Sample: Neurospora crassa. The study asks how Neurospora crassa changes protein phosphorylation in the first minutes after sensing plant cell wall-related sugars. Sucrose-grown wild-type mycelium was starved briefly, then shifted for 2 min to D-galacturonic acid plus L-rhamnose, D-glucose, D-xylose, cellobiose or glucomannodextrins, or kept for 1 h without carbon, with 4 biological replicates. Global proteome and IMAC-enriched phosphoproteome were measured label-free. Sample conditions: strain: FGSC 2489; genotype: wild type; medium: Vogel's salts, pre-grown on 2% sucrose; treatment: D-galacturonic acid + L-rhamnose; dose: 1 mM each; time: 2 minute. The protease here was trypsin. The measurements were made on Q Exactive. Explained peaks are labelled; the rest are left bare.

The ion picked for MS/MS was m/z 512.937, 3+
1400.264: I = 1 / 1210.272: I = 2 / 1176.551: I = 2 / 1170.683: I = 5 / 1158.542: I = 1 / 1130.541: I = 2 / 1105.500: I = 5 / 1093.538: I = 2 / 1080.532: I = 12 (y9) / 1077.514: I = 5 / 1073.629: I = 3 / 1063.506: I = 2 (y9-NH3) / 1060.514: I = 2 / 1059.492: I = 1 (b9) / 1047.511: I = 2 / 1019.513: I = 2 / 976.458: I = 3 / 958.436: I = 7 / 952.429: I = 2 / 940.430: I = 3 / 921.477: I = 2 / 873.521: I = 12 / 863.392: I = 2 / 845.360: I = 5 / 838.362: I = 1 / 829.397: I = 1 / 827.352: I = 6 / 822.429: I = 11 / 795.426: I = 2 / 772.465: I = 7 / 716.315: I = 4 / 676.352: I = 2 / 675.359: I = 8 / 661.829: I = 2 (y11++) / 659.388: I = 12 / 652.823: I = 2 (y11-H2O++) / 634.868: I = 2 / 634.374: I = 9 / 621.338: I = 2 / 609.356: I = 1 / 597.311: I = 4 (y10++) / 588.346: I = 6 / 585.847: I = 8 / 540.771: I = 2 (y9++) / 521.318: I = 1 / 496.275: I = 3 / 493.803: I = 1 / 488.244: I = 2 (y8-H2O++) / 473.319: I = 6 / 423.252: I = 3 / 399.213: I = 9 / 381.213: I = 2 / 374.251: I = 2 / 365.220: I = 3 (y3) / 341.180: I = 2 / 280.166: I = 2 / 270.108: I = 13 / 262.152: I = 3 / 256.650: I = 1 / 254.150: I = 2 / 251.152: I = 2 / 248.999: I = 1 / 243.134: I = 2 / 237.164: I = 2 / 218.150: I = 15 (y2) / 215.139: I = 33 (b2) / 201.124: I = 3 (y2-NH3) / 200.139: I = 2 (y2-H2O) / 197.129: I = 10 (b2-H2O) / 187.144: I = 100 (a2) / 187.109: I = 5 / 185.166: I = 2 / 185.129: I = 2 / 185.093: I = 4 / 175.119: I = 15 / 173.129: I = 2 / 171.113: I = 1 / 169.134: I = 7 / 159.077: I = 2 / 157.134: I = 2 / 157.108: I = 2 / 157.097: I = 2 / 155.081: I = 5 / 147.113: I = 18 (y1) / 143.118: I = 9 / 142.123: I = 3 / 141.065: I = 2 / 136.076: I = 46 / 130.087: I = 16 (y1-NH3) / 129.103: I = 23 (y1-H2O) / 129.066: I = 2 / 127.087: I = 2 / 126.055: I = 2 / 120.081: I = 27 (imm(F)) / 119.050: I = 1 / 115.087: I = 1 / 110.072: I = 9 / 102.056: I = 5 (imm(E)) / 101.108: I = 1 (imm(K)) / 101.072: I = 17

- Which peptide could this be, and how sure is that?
  #1 TLELSEDRDLFAK [0.99]

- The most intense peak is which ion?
  That peak, m/z 187.144, is a2: the first 2 residues (TL), charge 1+, minus CO.

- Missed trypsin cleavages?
  1 missed: after R8.